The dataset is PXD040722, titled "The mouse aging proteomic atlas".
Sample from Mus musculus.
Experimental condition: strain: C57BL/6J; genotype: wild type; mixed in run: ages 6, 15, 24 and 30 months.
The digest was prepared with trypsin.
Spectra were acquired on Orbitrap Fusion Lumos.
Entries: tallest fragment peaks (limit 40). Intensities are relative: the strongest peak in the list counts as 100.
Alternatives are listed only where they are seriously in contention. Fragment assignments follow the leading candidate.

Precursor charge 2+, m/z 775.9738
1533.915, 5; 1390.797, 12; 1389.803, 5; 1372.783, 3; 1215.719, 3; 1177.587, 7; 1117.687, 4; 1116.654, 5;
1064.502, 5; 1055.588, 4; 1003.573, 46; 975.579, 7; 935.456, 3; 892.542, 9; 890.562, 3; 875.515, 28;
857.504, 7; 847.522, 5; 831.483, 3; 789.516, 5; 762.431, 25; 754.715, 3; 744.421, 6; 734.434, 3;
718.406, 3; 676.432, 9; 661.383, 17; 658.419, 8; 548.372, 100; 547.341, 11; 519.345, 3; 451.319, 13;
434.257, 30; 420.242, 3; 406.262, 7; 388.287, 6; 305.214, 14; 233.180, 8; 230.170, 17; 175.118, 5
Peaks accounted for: 451.319 (y1 +K[TMTpro]); 548.372 (y2 +P); 676.432 (y3 +Q); 789.516 (y4 +L); 890.562 (y5 +T); 1117.687 (y7 +LN); 434.257 (b1 +[TMTpro]-E); 547.341 (b2 +L); 661.383 (b3 +N); 762.431 (b4 +T); 875.515 (b5 +L); 1003.573 (b6 +Q); 658.419 (y3-H2O); 744.421 (b4-H2O); 857.504 (b5-H2O); 406.262 (a1); 519.345 (a2); 734.434 (a4); 847.522 (a5); 975.579 (a6); 305.214 (whole tag)
Sequence: [TMTpro]-ELNTLQPK[TMTpro], probability 99%
Modified residues: a TMTpro tag on the N-terminus and a TMTpro tag on K8; Monoisotopic mass: 1549.9325 Da; Organism: Mus musculus; Order not fixed by the main ion series: none